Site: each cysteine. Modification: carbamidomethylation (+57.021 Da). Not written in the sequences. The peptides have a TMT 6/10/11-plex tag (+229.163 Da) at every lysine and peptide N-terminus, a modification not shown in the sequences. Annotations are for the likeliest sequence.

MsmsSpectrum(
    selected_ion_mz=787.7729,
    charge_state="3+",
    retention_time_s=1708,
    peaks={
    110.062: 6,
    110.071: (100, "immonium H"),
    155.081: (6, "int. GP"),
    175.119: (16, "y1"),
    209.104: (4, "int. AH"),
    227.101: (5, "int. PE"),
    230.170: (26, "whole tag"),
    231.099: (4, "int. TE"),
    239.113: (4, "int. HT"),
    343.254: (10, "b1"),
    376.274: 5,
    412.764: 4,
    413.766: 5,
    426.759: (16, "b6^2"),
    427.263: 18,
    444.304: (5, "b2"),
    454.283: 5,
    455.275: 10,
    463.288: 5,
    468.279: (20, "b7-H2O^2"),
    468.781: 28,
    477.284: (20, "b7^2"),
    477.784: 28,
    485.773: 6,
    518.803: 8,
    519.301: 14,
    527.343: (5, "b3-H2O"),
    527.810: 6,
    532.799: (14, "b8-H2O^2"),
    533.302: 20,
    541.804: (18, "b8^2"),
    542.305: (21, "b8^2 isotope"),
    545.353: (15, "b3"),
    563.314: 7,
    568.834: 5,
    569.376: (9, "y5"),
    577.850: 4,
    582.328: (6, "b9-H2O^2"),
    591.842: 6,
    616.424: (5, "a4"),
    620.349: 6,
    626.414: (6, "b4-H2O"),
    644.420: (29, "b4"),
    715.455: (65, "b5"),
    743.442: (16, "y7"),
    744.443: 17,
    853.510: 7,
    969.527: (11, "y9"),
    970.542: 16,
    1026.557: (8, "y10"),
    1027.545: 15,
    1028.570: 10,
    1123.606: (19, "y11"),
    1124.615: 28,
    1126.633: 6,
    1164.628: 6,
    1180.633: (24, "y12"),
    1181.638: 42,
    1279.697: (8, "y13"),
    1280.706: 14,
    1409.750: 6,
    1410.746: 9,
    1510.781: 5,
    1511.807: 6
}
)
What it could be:
#1 ITTVAHTEVGPGPESSPVVVR (confidence 99%)
Elemental formula: C101[13C]4H174N27[15N]O33
Monoisotopic mass: 2360.2903 Da
Backbone bonds with an ion: 15 of 20
Protein match: Receptor-type tyrosine-protein phosphatase S (PTPRS, Q13332)
Species: Homo sapiens
Measured neutral mass: 2360.297 Da

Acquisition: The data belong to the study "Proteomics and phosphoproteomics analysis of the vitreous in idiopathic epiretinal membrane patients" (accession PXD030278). The sample comes from Homo sapiens. Recorded for this sample: material: vitreous humor. Digestion enzyme: trypsin. The fragmentation method was HCD, and the measurements were made on Orbitrap Exploris 480.